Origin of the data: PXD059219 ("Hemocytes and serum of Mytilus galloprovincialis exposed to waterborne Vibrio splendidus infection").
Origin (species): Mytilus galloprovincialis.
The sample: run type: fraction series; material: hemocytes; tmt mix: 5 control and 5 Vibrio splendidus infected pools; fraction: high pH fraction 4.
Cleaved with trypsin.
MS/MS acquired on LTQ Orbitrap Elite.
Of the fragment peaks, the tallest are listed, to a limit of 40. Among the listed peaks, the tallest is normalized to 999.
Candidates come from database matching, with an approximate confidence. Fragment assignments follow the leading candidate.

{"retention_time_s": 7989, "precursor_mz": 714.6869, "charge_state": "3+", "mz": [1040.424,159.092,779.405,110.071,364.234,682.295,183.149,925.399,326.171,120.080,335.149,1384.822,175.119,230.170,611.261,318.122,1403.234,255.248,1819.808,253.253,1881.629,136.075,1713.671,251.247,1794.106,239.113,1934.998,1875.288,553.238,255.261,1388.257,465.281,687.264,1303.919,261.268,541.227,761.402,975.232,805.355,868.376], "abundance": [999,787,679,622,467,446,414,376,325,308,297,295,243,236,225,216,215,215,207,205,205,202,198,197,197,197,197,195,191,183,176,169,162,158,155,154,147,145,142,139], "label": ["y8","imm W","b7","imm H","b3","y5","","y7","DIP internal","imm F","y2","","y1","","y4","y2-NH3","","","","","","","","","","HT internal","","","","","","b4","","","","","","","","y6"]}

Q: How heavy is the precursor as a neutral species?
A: 2141.039 Da = 3 × (m/z − 1.00728).

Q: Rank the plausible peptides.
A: LLHTQADIPIDGWAFEC(+57.02)R, probability 99%